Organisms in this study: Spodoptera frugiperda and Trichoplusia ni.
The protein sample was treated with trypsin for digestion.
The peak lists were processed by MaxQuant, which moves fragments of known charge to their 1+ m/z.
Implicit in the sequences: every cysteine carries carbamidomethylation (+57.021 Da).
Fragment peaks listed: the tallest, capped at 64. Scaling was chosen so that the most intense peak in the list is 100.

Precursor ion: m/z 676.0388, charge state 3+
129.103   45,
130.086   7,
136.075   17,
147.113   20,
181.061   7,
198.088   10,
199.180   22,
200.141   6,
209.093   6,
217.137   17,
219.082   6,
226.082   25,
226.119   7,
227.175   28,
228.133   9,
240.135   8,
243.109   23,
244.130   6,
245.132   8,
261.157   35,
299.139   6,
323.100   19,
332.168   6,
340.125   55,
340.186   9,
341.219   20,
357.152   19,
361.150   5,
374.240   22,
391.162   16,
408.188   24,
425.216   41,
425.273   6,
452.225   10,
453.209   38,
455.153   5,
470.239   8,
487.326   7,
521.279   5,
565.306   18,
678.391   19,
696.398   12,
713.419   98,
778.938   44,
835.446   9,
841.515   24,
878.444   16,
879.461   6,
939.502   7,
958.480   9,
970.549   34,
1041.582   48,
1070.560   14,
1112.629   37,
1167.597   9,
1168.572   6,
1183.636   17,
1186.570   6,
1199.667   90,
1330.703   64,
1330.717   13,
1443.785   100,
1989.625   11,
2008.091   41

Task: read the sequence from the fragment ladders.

The neutral mass of the precursor (m/z 676.0388, 3+) is 2025.095 Da.

y ladder from the C-terminus, baseline water + proton = 19.018:
y1 147.113: +128.095 = K
y2 261.157: +114.044 = N
y3 374.240: +113.083 = L/I
y4 487.326: +113.086 = L/I
y6 713.419: +226.093 = maybe E + P; order not shown
y7 841.515: +128.096 = K
y8 970.549: +129.034 = E
y9 1041.582: +71.033 = A
y10 1112.629: +71.047 = A
y11 1199.667: +87.038 = S
y12 1330.703: +131.036 = M
y13 1443.785: +113.082 = L/I
What remains between the final y ion and the whole peptide (MH+)? 582.32 = an unassigned stretch

b ladder as read from the N-terminus, with a proton (1.007) as the base:
b2 243.109: +242.102 = maybe N + Q; order not shown
b3 357.152: +114.043 = N
b4 470.239: +113.087 = L/I
b6 696.398: +226.159 = perhaps L/I + L/I

Across the two ladders, b 470.239 to the complement of y 1443.785: 113.09 = L/I

Putting the steps together: [242.102 Da]NLLLMSAAEK[226.093 Da]LLNK. This is not a full sequence. L is written for L/I.

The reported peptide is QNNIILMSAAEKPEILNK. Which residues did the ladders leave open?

242.102 Da is QN, whose residues add up to 242.102.
226.093 Da is PE, whose residues add up to 226.095.
Its calculated mass is 2025.093 Da, and the precursor gives 2025.095.

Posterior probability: 99%
Matched peaks: y1-H2O = 129.10; y1-NH3 = 130.09; y1 = 147.11; int II-CO = 199.18; int NI-CO = 200.14; int LM-CO = 217.14; int MS = 219.08; b2-NH3 = 226.08; int II = 227.18; int NI = 228.13; b2 = 243.11; y2-NH3 = 244.13; int LM = 245.13; y2 = 261.16; b3-NH3 = 340.13; int PEI = 340.19; int NII = 341.22; b3 = 357.15; y3 = 374.24; b4-H2O = 452.23; b4-NH3 = 453.21; b4 = 470.24; y4 = 487.33; b5-H2O = 565.31; b6-H2O = 678.39; b6 = 696.40; y6 = 713.42; y14++ = 778.94; y7 = 841.52; y8 = 970.55; y9 = 1041.58; y10 = 1112.63; b11-NH3 = 1168.57; y11 = 1199.67; y12 = 1330.70; y13 = 1443.79